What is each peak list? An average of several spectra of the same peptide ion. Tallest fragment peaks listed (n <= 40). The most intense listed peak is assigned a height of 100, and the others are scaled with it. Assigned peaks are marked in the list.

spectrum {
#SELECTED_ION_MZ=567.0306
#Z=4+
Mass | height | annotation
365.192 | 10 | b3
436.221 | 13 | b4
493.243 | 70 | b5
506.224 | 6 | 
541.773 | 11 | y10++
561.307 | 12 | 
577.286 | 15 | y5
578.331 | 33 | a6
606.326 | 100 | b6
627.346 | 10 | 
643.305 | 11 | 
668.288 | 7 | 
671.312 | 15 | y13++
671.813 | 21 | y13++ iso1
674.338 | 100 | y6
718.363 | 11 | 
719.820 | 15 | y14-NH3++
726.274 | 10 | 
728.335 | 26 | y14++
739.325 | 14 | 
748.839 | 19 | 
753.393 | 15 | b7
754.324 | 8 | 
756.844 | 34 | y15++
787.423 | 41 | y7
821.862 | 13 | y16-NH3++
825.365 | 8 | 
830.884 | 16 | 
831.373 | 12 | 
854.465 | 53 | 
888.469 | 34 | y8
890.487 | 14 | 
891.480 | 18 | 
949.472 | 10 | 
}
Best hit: HLNAGIFGNGSDGHTLPSEVSR
Confidence: very high
Chemical formula: C96H149N31O33; Matched intensity: 70%; Stretches of unproven order: H1-N3, G10-D12, G13-H14, S18-R22

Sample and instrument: The sample comes from Zea mays. The spectra were recorded with CID fragmentation.